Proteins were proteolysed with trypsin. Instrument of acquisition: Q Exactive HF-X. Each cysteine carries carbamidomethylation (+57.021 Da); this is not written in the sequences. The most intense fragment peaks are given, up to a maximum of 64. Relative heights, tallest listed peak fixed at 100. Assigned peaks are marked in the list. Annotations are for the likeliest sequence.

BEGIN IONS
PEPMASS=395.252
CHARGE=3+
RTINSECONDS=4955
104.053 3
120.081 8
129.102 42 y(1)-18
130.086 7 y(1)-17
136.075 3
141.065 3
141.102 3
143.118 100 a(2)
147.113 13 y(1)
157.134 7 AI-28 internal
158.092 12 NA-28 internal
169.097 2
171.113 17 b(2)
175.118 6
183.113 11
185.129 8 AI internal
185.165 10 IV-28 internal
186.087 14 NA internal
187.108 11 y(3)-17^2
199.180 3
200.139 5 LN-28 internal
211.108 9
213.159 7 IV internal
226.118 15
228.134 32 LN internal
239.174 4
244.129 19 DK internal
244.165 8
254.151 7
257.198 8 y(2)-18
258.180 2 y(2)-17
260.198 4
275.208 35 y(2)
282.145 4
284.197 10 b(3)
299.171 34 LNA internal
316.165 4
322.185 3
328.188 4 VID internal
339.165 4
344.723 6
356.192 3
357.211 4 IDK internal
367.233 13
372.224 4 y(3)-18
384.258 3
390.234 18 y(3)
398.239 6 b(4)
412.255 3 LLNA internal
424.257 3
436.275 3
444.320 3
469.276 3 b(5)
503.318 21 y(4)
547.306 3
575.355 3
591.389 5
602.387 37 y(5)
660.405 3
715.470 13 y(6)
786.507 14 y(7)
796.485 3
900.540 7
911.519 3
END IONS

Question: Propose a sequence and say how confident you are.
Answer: GLLNAIVIDKK (99%)

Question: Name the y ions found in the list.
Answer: y1, y2, y3, y4, y5, y6 and y7.

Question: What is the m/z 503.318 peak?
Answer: The signal at m/z 503.318 corresponds to y(4), namely the last 4 residues (IDKK), charge 1+.

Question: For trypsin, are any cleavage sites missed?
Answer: Missed cleavages: 1; C-terminal to K10.